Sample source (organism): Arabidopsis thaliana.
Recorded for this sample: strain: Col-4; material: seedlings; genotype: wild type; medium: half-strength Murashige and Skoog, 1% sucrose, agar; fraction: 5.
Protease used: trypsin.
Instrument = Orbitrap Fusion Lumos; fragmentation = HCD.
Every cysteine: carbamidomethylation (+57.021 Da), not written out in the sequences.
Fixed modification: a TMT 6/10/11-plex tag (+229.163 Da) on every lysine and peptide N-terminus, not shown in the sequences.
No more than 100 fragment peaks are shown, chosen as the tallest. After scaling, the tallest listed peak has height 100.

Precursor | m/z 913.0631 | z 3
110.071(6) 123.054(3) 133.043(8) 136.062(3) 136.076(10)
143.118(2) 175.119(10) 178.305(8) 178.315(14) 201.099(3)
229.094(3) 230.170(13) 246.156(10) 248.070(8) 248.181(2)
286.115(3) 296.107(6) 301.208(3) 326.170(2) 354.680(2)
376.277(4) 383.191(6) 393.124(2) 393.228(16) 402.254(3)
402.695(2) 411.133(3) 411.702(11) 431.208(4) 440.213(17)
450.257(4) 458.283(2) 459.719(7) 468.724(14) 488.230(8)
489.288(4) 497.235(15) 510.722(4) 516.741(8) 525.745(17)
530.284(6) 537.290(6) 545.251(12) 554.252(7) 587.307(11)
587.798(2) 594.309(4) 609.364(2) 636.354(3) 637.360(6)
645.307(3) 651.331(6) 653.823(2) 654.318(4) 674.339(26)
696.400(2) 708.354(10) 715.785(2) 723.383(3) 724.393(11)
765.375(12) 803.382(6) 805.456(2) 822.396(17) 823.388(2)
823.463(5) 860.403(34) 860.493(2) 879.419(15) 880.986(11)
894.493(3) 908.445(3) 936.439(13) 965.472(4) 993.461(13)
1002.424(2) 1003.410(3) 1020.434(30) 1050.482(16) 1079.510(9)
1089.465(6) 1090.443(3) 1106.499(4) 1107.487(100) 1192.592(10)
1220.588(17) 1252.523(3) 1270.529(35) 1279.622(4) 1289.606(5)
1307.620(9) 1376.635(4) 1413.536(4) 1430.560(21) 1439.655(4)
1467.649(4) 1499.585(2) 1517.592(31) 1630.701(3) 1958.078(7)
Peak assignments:
- y1 +R, 175.119
- y2 +A, 246.156
- y4 +HF, 530.284
- y5 +G, 587.307
- y6 +S, 674.339
- y7 +E, 803.382
- y8 +G, 860.403
- y9 +C, 1020.434
- y9++, 510.722
- y11 +YS, 1270.529
- y12 +C, 1430.560
- y12++, 715.785
- y13 +S, 1517.592
- b2 +YG, 450.257
- b3 +S, 537.290
- b4 +G, 594.309
- b5 +G, 651.331
- b6 +G, 708.354
- b7 +G, 765.375
- b8 +G, 822.396
- b9 +G, 879.419
- b10 +G, 936.439
- b11 +G, 993.461
- b12 +G, 1050.482
- b14 +GL, 1220.588
- b15 +S, 1307.620
- b16 +C, 1467.649
- b17 +Y, 1630.701
- y9-H2O, 1002.424
- y9-NH3, 1003.410
- y10-H2O, 1089.465
- y10-NH3, 1090.443
- y11-H2O, 1252.523
- y12-NH3, 1413.536
- y13-H2O, 1499.585
- b15-H2O, 1289.606
- a10, 908.445
- a11, 965.472
- a14, 1192.592
- a15, 1279.622
- a16, 1439.655
- internal-GGGG, 229.094
- internal-SC, 248.070
- internal-SCY-H2O, 393.124
- internal-SCY, 411.133
- immonium H, 110.071
- immonium C(cam), 133.043
- immonium Y, 136.076
- cleaved tag, 230.170
Best match: YGSGGGGGGGGGGLSCYSCGESGHFAR
ID confidence: 99%
Could also be: none
Monoisotopic mass: 2736.1608 Da; Matched intensity: 55%; Bond coverage: 23 of 26; From protein: Cold shock domain-containing protein 4 (CSP4, Q38896); Precursor neutral mass: 2736.167 Da